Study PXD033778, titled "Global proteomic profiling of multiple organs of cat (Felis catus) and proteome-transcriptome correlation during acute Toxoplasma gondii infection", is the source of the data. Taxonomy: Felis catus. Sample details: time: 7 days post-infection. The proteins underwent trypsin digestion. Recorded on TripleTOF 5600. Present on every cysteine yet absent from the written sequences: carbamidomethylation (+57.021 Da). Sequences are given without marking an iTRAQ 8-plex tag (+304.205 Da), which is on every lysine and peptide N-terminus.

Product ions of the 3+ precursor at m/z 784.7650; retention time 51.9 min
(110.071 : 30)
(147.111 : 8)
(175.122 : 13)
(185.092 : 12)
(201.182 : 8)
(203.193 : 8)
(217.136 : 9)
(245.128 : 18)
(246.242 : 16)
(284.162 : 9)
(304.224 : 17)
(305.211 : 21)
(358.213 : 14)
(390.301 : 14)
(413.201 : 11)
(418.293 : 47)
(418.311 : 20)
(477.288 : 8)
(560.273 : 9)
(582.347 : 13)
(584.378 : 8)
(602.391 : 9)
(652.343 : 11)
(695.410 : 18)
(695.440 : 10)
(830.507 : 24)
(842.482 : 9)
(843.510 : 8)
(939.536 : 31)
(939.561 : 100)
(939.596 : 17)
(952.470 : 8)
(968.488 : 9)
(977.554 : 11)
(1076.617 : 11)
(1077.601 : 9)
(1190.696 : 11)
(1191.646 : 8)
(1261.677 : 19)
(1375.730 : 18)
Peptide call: LPSVEFNANHPFLFFIR (prob. 99%)
Formula: C107[13C]7H166N27[15N]O26
Calculated monoisotopic mass: 2351.2733 Da
Error: -0.1 ppm
Share of listed intensity explained: 49%
Cleavages seen: 10 of 16
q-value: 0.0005
Neutral mass: 2351.273 Da
Identified fragments:
Imm-H 110.071
y1 175.122
int(PSV) 284.162
cleaved tag 305.211
int(PFL) 358.213
a1 390.301
int(PSVE) 413.201
b1 418.293
int(PSVEF) 560.273
y4 582.347
b3-H2O 584.378
b3 602.391
b5 830.507
y6 842.482
y7 939.536
b6 977.554
y8 1076.617
y10 1261.677
y11 1375.730